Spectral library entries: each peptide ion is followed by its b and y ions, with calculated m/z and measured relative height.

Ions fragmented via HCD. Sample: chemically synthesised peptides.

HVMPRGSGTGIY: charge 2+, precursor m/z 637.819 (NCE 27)
182.081 160 y1
237.135 699 b2
295.165 30 y2
368.175 130 b3
462.229 30 b9²⁺
490.740 300 b10²⁺
547.282 729 b11²⁺
621.329 10 b5
810.410 10 y8
822.404 10 b8
907.463 350 y9
923.452 30 b9
980.473 210 b10
1038.504 999 y10
1093.557 120 b11
1137.572 290 y11

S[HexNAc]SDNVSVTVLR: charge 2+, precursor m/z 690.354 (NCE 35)
175.119 320 y1
288.203 100 y2
387.271 80 y3
488.319 240 y4
587.388 190 y5
674.420 999 y6
773.488 180 y7
887.531 729 y8
1002.558 150 y9
1089.590 10 y10

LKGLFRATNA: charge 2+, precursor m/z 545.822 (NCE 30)
204.098 20 y2
242.186 160 b2
299.208 30 b3
412.292 10 b4
489.280 410 y9²⁺
501.298 50 b9²⁺
532.284 30 y5
679.352 110 y6
792.436 60 y7
849.458 999 y8
887.546 10 b8
977.553 30 y9

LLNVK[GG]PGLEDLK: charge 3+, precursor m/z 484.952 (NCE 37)
147.113 270 y1
227.175 410 b2
260.197 529 y2
341.218 430 b3
375.224 210 y3
386.216 80 y7²⁺
440.287 80 b4
504.266 150 y4
507.285 70 y8²⁺
556.819 10 y9²⁺
597.330 100 b10²⁺
617.350 80 y5
674.372 240 y6
771.425 999 y7
1013.563 60 y8

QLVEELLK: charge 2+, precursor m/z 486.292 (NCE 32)
147.113 529 y1
242.150 310 b2
260.197 999 y2
365.721 90 y6²⁺
373.281 200 y3
470.261 150 b4
502.324 380 y4
599.304 120 b5
631.366 939 y5
730.435 829 y6

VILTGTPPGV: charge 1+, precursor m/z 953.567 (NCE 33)
213.160 40 b2
272.160 200 y3
326.244 10 b3
369.213 999 y4
470.261 10 y5

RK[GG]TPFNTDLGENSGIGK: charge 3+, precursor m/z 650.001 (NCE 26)
147.113 20 y1
204.134 120 y2
299.177 20 b4²⁺
317.218 10 y3
372.711 60 b5²⁺
374.240 30 y4
399.246 10 b2
429.733 130 b6²⁺
437.735 70 y9²⁺
461.272 40 y5
480.257 140 b7²⁺
495.249 10 y10²⁺
500.294 130 b3
537.770 380 b8²⁺
545.772 30 y11²⁺
575.315 80 y6
594.312 200 b9²⁺
622.823 60 b10²⁺
687.344 40 b11²⁺
704.357 120 y7
724.854 30 y14²⁺
744.415 190 b5
761.379 999 y8
787.882 20 b13²⁺
816.392 20 b14²⁺
872.934 50 b15²⁺
874.463 300 y9
959.506 30 b7
989.490 220 y10
1074.533 90 b8
1090.537 110 y11
1204.580 50 y12

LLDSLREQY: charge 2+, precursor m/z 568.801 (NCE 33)
182.081 60 y1
227.175 120 b2
298.145 10 y4²⁺
342.202 50 b3
595.283 50 y4
708.367 60 y5
795.400 250 y6
827.462 20 b7
910.427 999 y7
955.521 40 b8
1023.511 210 y8

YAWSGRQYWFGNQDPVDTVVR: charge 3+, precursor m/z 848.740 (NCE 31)
175.119 90 y1
235.108 90 b2
274.187 20 y2
373.256 20 y3
393.229 120 y7²⁺
421.187 20 b3
474.303 210 y4
508.219 10 b4
589.330 150 y5
673.309 10 b10²⁺
688.399 70 y6
701.820 20 b11²⁺
721.342 30 b6
758.841 20 b12²⁺
785.452 999 y7
822.871 30 b13²⁺
900.479 260 y8
1012.464 150 b8
1019.000 40 y17²⁺
1028.537 50 y9
1062.516 90 y18²⁺
1142.580 40 y10
1155.556 90 y19²⁺
1191.075 10 y20²⁺
1198.543 130 b9
1199.601 200 y11
1345.611 60 b10
1346.670 90 y12
1402.633 30 b11
1516.676 20 b12

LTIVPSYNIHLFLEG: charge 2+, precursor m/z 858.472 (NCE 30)
205.082 29 y2
215.139 714 b2
318.166 57 y3
328.223 514 b3
427.292 228 b4
645.330 171 y11²⁺
715.377 285 y6
828.461 29 y7
942.504 29 y8
1192.600 57 y10
1289.652 999 y11
1388.721 86 y12
1501.805 29 y13

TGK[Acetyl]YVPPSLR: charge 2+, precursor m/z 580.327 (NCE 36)
159.076 20 b2
175.119 70 y1
329.182 490 b3
375.235 10 y3
472.288 60 y4
492.245 70 b4
569.341 999 y5
668.409 300 y6
831.472 450 y7
1001.578 20 y8